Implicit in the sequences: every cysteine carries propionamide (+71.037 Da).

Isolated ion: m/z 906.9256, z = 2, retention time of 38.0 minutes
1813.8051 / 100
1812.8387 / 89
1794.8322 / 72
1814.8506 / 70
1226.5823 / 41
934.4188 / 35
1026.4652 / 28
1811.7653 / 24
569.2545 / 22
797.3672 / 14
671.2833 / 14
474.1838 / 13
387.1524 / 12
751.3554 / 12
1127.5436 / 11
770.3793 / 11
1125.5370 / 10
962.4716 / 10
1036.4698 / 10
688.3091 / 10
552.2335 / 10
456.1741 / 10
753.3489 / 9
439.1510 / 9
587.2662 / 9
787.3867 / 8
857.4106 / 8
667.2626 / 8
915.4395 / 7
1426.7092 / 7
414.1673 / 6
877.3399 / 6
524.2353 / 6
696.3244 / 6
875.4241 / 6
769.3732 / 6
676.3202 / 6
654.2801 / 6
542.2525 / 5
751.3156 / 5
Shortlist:
  QEESITVQTM[Oxidation]M[Oxidation]NTLR - 0.99
Modifications: oxidation on M10 and oxidation on M11
Explained intensity: 41%
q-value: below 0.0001
Organism: Homo sapiens
Observed mass: 1811.837 Da
Order not shown by the fragments: Q1-E3, M10-R15
Assignments: 387.15 [b3], 456.17 [b4-H2O], 474.18 [b4], 569.25 [b5-H2O], 587.27 [b5], 671.28 [b6-NH3], 688.31 [b6], 769.37 [b7-H2O], 787.39 [b7], 797.37 [y6], 915.44 [b8], 962.47 [y8-CH4SO], 1026.47 [y8], 1125.54 [y9], 1226.58 [y10], 1426.71 [y12], 1812.84 [prec]

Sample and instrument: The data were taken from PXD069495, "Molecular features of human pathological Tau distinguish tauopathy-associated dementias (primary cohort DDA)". Sample from Homo sapiens. The peptides result from digestion with trypsin. Data acquired on timsTOF Pro.